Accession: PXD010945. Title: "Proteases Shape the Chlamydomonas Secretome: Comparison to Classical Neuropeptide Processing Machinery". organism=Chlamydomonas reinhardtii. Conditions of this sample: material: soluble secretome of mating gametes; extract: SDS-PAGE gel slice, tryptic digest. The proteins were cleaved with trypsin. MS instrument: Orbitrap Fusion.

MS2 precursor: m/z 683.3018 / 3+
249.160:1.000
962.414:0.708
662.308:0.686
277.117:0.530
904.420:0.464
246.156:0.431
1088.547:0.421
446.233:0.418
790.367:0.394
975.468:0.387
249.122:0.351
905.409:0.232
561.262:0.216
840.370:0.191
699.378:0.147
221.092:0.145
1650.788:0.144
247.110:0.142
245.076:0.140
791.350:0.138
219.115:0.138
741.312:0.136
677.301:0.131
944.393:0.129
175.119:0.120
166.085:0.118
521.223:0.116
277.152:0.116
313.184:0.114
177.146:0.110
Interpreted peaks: 175.119 = y1 | 246.156 = y2 | 446.233 = y4 | 561.262 = y5 | 662.308 = y6 | 790.367 = y8 | 962.414 = y10 | 221.092 = b2 | 741.312 = b6 | 840.370 = b7 | 944.393 = y10-H2O | 677.301 = parent-H2O^3+ | 219.115 = int(VM[Oxidation]-CO) | 247.110 = int(VM[Oxidation]) | 521.223 = int(YEEV)
Assignment: YGYEEVVM[Oxidation]VGDGATDAEAR (0.99)
Formula: C86H130N22O34S
Calculated mass: 2046.8841 Da
Mass error: -0.2 ppm
Matched intensity: 48%
Cleavages seen: 10 of 18
Order not shown by the fragments: Y1-G2, Y3-V6, M8-V9, G10-D11, G12-A13, A16-E17